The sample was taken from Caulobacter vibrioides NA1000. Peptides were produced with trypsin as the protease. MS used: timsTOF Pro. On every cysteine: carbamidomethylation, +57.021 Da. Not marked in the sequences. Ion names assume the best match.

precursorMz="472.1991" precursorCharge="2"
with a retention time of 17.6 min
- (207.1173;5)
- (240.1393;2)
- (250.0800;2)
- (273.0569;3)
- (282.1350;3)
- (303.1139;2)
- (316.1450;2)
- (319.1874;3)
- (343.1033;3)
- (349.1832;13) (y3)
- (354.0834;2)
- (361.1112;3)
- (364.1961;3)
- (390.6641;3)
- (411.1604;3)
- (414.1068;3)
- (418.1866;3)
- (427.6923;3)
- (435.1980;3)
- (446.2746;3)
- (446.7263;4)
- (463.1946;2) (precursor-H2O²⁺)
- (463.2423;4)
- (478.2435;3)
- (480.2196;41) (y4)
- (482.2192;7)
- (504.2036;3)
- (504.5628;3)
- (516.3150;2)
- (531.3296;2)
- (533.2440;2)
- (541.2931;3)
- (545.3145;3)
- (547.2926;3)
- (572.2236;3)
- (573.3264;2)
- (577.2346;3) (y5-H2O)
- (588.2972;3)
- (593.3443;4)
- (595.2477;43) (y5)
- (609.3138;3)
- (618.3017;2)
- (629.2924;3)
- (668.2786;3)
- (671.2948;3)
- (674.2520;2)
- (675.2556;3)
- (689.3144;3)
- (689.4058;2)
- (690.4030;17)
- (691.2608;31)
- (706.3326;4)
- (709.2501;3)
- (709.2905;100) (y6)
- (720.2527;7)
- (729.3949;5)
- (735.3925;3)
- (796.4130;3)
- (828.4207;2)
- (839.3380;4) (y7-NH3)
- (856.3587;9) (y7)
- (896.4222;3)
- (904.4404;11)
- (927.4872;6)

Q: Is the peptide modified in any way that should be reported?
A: Negative.

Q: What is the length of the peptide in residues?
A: 8 residues.

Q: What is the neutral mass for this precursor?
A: 942.384 Da, i.e. (m/z − 1.00728) × 2.

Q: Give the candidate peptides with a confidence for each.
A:
1. SFNDMSSR: confident

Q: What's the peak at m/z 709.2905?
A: mz=709.2905; ion=y6; description=the last 6 residues (NDMSSR), charge 1+

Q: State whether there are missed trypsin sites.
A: No.